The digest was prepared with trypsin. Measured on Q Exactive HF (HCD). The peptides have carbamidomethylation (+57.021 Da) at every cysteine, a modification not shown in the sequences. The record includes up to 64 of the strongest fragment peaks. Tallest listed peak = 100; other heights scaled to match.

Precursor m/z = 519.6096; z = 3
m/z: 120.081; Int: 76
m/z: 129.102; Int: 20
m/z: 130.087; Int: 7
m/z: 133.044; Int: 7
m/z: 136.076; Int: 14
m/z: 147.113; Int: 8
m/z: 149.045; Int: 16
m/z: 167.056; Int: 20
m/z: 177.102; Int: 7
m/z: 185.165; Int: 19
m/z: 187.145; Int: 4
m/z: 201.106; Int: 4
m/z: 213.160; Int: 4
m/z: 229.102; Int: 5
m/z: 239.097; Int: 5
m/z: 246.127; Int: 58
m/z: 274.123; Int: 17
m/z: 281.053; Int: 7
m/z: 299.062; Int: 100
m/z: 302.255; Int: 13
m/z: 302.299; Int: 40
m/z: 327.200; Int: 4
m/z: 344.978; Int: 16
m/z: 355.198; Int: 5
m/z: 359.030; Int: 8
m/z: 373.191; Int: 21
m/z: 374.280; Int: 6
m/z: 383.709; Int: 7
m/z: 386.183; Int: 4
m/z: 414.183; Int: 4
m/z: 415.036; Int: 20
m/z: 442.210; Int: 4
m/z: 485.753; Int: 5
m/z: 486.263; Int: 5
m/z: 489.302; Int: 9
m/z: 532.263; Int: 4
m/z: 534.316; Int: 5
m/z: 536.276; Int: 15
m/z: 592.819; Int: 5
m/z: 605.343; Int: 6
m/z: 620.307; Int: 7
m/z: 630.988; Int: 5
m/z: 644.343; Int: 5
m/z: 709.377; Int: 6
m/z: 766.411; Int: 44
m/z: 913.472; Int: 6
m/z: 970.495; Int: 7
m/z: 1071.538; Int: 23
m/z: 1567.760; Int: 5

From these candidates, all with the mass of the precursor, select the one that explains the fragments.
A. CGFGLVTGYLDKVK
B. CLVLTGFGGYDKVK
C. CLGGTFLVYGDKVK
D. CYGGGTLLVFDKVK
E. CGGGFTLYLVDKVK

B. The b and y ion matches total 3 for A, 16 for B, 6 for C, 3 for D and 3 for E.

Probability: 99%
Assignments: 147.113 is y1; 374.280 is y3; 489.302 is y4; 709.377 is y6; 355.198 is y6(2+); 766.411 is y7; 383.709 is y7(2+); 913.472 is y8; 970.495 is y9; 485.753 is y9(2+); 1071.538 is y10; 536.276 is y10(2+); 592.819 is y11(2+); 274.123 is b2; 373.191 is b3; 644.343 is b6; 129.102 is y1-H2O; 130.087 is y1-NH3; 133.044 is a1; 246.127 is a2; 185.165 is int(LV-CO); 213.160 is int(LV); 120.081 is immonium F; 136.076 is immonium Y